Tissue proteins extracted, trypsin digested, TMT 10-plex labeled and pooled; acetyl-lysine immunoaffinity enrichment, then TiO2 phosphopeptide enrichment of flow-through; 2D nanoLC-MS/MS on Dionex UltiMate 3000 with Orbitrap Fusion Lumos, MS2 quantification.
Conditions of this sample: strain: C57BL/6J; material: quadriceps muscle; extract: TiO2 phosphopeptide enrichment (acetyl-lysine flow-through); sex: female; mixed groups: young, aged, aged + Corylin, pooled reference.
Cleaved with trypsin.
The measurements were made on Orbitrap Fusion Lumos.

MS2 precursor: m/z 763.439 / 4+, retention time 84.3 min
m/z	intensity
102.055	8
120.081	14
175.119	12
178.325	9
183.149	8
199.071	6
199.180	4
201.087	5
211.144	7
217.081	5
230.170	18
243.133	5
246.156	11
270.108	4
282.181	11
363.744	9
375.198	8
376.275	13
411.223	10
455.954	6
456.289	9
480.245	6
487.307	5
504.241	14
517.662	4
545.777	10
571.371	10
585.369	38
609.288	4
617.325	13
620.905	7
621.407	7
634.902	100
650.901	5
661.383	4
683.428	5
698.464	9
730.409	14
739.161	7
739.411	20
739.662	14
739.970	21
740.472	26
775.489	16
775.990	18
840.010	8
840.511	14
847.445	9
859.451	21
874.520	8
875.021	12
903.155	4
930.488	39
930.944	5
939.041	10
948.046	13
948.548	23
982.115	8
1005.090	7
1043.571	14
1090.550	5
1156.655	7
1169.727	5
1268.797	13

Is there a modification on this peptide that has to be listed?
Yes, a TMT 6/10/11-plex tag on the N-terminus and a TMT 6/10/11-plex tag on K3.

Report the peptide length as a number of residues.
24 residues long.

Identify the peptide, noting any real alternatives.
1. (tmt)-GLK(tmt)ESPVVPLAESELLAEILEEAR (99%)

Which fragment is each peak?
b8^2 (634.902), y8 (930.488), b7^2 (585.369), b10^2 isotope (740.472), b14^2 isotope (948.548), b10^2 (739.970), y7 (859.451), b11^2 isotope (775.990), whole tag (230.170), b11^2 (775.489), y9 (1043.571), y6 (730.409), b12^2 isotope (840.511), y4 (504.241), y5 (617.325), b8 (1268.797), b14^2 (948.046), b13-NH3^2 (875.021), y1 (175.119), y2 (246.156), internal-PLA (282.181), internal-PLAE (411.223), b14-H2O^2 (939.041), b12^2 (840.010), b13-H2O^2 (874.520), immonium E (102.055), y3 (375.198), internal-PL-CO (183.149), y10 (1156.655), internal-PL (211.144), internal-ES-H2O (199.071), b5^2 (487.307), internal-ES (217.081), b9^2 (683.428), internal-AE (201.087), internal-EL (243.133), b7 (1169.727)